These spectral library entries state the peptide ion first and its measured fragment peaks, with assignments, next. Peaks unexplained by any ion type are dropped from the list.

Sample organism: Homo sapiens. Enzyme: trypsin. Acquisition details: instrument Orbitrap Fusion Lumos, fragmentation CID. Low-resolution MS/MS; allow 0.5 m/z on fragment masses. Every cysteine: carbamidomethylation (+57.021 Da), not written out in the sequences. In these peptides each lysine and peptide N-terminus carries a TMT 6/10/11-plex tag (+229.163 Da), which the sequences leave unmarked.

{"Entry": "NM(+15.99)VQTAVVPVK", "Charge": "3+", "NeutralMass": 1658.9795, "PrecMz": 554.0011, "mass_to_charge": [286.8,344.2,376.3,377.3,473.2,495.6,536.2,545.2,572.4,573.5,671.5,1088.7], "rel": [143,22,251,86,95,551,81,1000,500,238,35,30], "assignment": ["y(3)++","b(1)","y(1)","y(1) M+1","b(2)-H2O","b(7)++","y(8)++ or b(8)-H2O++","b(8)++","y(3)","y(3) M+1","y(4)","b(8)"]}
Certainty: 95%

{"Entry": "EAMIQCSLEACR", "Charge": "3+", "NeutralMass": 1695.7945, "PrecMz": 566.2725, "mass_to_charge": [175.1,324.7,335.2,337.8,368.3,401.8,406.2,407.1,430.4,448.3,481.9,512.3,525.3,533.4,535.3,536.3,561.3,572.9,581.9,637.5,646.4,648.3,649.3,674.5,675.4,681.9,717.4,735.4,736.4,762.0,802.5,803.4,877.4,895.5,896.5,962.5,1023.5,1031.5,1049.6], "rel": [36,52,223,280,43,443,493,27,145,281,525,342,177,125,1000,54,190,253,186,45,511,309,30,485,38,380,28,371,46,95,354,31,27,378,32,79,35,131,74], "assignment": ["y(1)","y(5)++","y(2)","b(4)++","y(6)++","b(5)++","y(3)","y(3) M+1","b(2)","y(7)++","b(6)++","y(8)++","b(7)++","a(3)","y(4)","y(4) M+1","b(3)","b(8)-H2O++","b(8)++","b(9)-H2O++","b(9)++","y(5)","y(5) M+1","b(4)","b(4) M+1","b(10)++","y(6)-H2O","y(6)","y(6) M+1","b(11)++","b(5)","b(5) M+1","y(7)-H2O","y(7)","y(7) M+1","b(6)","y(8)","b(7)-H2O","b(7)"]}
Certainty: 99%

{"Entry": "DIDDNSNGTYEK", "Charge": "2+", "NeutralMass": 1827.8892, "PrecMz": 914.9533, "mass_to_charge": [345.2,376.3,430.3,458.3,505.3,573.3,668.5,688.4,769.5,802.5,826.5,861.6,889.5,890.5,906.3,940.5,1003.5,1027.6,1060.6,1123.7,1124.6,1141.6,1142.6,1143.6,1161.6,1238.7,1239.7,1256.7,1257.6,1306.7,1324.6,1354.7,1371.7,1436.7,1453.7,1484.8], "rel": [177,164,44,92,102,633,175,963,64,131,204,31,73,53,504,124,118,147,59,49,121,1000,44,52,92,61,62,691,39,47,95,44,244,35,279,157], "assignment": ["b(1)","y(1)","a(2)","b(2)","y(2)","b(3)","y(3)","b(4)","y(4)","b(5)","y(5)","a(6)","b(6)","b(6) M+1","precursor-H2O++","y(6)","b(7)","y(7)","b(8)","y(8)-H2O","y(8)-NH3","y(8)","y(8) M+1","b(9)-H2O","b(9)","y(9)-H2O","y(9)-NH3","y(9)","y(9) M+1","b(10)-H2O","b(10)","y(10)-NH3","y(10)","b(11)-NH3","b(11)","y(11)"]}
Certainty: 99%

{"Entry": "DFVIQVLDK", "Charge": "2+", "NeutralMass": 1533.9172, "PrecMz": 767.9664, "mass_to_charge": [345.2,376.3,377.2,464.4,491.4,492.3,563.4,586.5,591.4,604.5,676.5,703.5,704.5,705.4,759.2,804.5,813.6,814.6,831.7,832.6,833.6,903.7,931.6,932.7,944.7,945.7,1043.8,1044.7,1045.7,1159.8,1160.8,1190.8,1191.8], "rel": [239,891,21,81,238,326,125,53,649,448,47,347,560,30,234,37,86,168,377,491,26,26,486,23,632,25,239,277,36,1000,62,260,22], "assignment": ["b(1)","y(1)","y(1) M+1","a(2)","y(2)","b(2)","a(3)","y(3)-H2O","b(3)","y(3)","a(4)","y(4)","b(4)","b(4) M+1","precursor-H2O++","a(5)","y(5)-H2O","b(5)-H2O or y(5)-NH3","y(5)","b(5)","b(5) M+1","a(6)","b(6)","b(6) M+1","y(6)","y(6) M+1","y(7)","b(7)","b(7) M+1","b(8)","b(8) M+1","y(8)","y(8) M+1"]}
Certainty: 99%

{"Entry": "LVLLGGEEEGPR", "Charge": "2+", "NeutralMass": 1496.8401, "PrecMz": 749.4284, "mass_to_charge": [312.2,315.3,329.2,343.3,414.3,441.4,442.4,443.3,458.3,459.3,555.4,587.3,668.6,716.5,725.6,773.4,830.5,911.6,943.5,1040.8,1056.6,1155.7,1169.8,1226.8], "rel": [142,289,775,891,158,127,1000,363,523,218,845,413,769,116,222,167,903,441,575,438,601,324,369,134], "assignment": ["y(3)-NH3","a(1)","y(3)","b(1)","a(2)","y(4)-NH3","b(2)","b(2) M+1","y(4)","y(4) M+1","b(3)","y(5)","b(4)","y(6)","b(5)","y(7)","y(8)","b(7)","y(9)","b(8)","y(10)","y(11)","b(9)","b(10)"]}
Certainty: 99%

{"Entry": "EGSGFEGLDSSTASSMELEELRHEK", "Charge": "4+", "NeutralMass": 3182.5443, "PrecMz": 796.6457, "mass_to_charge": [376.3,520.9,560.2,561.5,585.6,605.0,630.5,688.6,706.6,707.5,708.4,725.6,772.2,783.5,815.7,836.5,837.5,859.3,893.5,945.4,988.8,1006.6,1007.5,1032.3,1089.9,1121.6,1122.7,1208.7], "rel": [53,56,64,112,80,268,85,135,183,190,52,243,211,250,296,230,80,1000,298,592,354,166,120,249,457,128,55,58], "assignment": ["y(1)","y(6)++","b(4)","b(9)++","y(7)++","b(10)++","y(14)+++","y(16)+++","y(9)++","b(5)","b(5) M+1","b(13)-H2O++","y(10)++","y(19)+++","y(11)++","b(6)","b(6) M+1","y(12)++","b(7)","y(14)++","y(15)++","b(8)","b(8) M+1","y(16)++","y(17)++","b(9)","b(9) M+1","b(10)"]}
Certainty: 99%